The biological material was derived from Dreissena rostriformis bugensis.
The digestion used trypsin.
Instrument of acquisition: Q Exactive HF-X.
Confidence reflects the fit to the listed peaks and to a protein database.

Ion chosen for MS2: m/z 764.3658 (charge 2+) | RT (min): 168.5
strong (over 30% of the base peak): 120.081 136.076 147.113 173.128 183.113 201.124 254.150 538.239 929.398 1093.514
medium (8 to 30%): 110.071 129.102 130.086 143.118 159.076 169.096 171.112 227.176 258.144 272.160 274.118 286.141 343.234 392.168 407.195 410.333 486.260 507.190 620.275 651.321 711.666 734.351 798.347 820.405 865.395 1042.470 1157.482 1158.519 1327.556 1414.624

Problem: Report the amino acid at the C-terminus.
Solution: That is lysine (K).

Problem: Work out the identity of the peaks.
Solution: y(1) (147.11) | y(3) (407.20) | y(4) (538.24) | y(5) (651.32) | y(6) (798.35) | y(7) (929.40) | y(8) (1042.47) | y(12) (1414.62) | b(2) (201.12) | b(3) (272.16) | b(5) (486.26) | y(1)-H2O (129.10) | y(1)-NH3 (130.09) | y(2)-H2O (258.14) | y(7)-CH4SO (865.40) | y(9)-CH4SO (1093.51) | y(10)-NH3++ (620.28) | b(2)-H2O (183.11) | b(3)-H2O (254.15) | a(2) (173.13) | int. AV-CO (143.12) | int. SA (159.08) | int. AV (171.11) | int. AVD (286.14) | int. LMM[Oxidation] (392.17)

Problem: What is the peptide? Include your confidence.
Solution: LSAVDLMM[Oxidation]LMMEK
Reliability: 0.90
Other contenders: LSAVDLM[Oxidation]MLMMEK (confidence 0.10)
Too few site-determining ions to place the modification firmly.

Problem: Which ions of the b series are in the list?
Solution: b2, b3 and b5.

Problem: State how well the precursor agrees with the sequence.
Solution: Since the calculated m/z is 764.3681, the error works out to -3.0 ppm.